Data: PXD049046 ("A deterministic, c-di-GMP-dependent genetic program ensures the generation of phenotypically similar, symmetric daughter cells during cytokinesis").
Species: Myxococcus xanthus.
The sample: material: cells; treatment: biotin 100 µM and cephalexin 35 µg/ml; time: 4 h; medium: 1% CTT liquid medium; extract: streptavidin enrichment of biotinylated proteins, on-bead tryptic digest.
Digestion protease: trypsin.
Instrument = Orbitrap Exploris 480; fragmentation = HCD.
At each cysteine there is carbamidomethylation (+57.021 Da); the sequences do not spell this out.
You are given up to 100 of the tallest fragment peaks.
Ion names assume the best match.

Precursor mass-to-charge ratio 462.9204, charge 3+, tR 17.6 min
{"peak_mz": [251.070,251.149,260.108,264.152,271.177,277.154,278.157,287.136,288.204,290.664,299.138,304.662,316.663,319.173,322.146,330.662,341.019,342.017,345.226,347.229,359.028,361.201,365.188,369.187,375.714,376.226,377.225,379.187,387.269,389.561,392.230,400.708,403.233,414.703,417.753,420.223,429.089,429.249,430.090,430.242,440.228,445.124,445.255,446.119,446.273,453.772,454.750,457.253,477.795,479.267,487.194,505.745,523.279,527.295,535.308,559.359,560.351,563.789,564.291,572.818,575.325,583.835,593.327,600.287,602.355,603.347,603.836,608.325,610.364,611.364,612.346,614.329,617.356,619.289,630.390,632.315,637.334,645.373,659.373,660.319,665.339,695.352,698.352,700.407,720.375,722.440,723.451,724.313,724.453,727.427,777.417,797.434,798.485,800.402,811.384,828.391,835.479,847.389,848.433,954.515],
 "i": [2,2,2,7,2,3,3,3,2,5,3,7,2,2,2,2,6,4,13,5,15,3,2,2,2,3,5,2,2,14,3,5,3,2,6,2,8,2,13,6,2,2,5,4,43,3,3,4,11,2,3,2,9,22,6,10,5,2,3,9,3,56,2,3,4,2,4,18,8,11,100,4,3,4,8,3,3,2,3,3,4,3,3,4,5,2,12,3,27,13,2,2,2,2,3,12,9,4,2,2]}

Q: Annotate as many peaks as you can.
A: y2 +IR (288.204); y3 +G (345.226); y4 +T (446.273); y5 +I (559.359); y6 +A (630.390); y8 +AP (798.485); y9^2+ +R (477.795); y10^2+ +D (535.308); y11^2+ +P (583.835); y11^3+ (389.561); y12^2+ +G (612.346); b6 (660.319); b6^2+ (330.662); b7^2+ +P (379.187); b8 +A (828.391); b8^2+ (414.703); y2-NH3 (271.177); y4-NH3 (429.249); y11-NH3^2+ (575.325); y12-H2O^2+ (603.347); y12-NH3^2+ (603.836); b6-NH3^2+ (322.146); b8-NH3 (811.384); a6 (632.315); a8 (800.402); prec-NH3^3+ (457.253); internal PDR (369.187); internal PDRA (440.228)

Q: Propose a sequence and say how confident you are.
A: YGPDRAPAITGIR
Confidence: 0.99